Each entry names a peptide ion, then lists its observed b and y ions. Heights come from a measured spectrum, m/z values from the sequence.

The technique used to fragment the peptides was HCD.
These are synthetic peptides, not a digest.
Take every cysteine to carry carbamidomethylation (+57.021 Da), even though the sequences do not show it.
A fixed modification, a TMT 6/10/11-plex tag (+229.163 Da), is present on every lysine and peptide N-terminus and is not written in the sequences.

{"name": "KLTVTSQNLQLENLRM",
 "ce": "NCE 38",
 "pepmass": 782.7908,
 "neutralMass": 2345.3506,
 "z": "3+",
 "ms2": [[150.058, 60, "y1"], [294.218, 280, "b1^2"], [306.159, 110, "y2"], [350.760, 200, "b2^2"], [401.284, 1000, "b3^2"], [450.818, 510, "b4^2"], [501.342, 520, "b5^2"], [533.286, 270, "y4"], [544.858, 330, "b6^2"], [587.428, 170, "b1"], [608.887, 600, "b7^2"], [662.329, 270, "y5"], [665.908, 900, "b8^2"], [722.450, 270, "b9^2"], [775.413, 410, "y6"], [786.480, 230, "b10^2"], [801.560, 120, "b3"], [900.628, 120, "b4"], [903.472, 380, "y7"], [1001.676, 90, "b5"], [1016.556, 190, "y8"], [1130.599, 230, "y9"], [1345.689, 100, "y11"], [1446.737, 110, "y12"]]}

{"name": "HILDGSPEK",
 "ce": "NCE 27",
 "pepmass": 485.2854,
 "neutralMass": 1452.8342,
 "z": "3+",
 "ms2": [[240.660, 20, "b2^2"], [297.202, 60, "b3^2"], [301.689, 1000, "y3^2"], [345.205, 30, "y4^2"], [354.716, 160, "b4^2"], [367.229, 210, "b1"], [376.276, 260, "y1"], [383.226, 230, "b5^2"], [426.742, 130, "b6^2"], [480.313, 250, "b2"], [505.318, 240, "y2"], [593.397, 100, "b3"], [602.371, 670, "y3"], [689.403, 20, "y4"], [708.424, 70, "b4"], [746.425, 40, "y5"], [765.446, 110, "b5"], [852.478, 250, "b6"], [861.452, 40, "y6"]]}

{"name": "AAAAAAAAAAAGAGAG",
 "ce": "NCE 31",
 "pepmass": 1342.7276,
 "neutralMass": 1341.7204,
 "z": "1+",
 "ms2": [[301.207, 110, "b1"], [332.156, 10, "y5"], [372.244, 170, "b2"], [403.194, 20, "y6"], [443.282, 310, "b3"], [474.231, 20, "y7"], [514.319, 480, "b4"], [585.356, 680, "b5"], [656.393, 850, "b6"], [727.430, 960, "b7"], [798.467, 1000, "b8"], [869.504, 910, "b9"], [940.541, 630, "b10"], [1011.578, 350, "b11"], [1068.600, 210, "b12"], [1139.637, 150, "b13"], [1196.658, 100, "b14"], [1267.696, 70, "b15"]]}

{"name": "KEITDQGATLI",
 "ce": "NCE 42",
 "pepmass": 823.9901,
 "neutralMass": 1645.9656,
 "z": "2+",
 "ms2": [[132.102, 10, "y1"], [245.186, 50, "y2"], [523.318, 1000, "b5^2"], [587.348, 280, "b6^2"], [587.428, 50, "b1"], [602.351, 20, "y6"], [615.858, 630, "b7^2"], [651.377, 190, "b8^2"], [701.901, 30, "b9^2"], [716.471, 100, "b2"], [829.555, 40, "b3"], [930.602, 30, "b4"], [1045.629, 110, "b5"], [1173.688, 20, "b6"], [1230.709, 40, "b7"], [1301.747, 10, "b8"]]}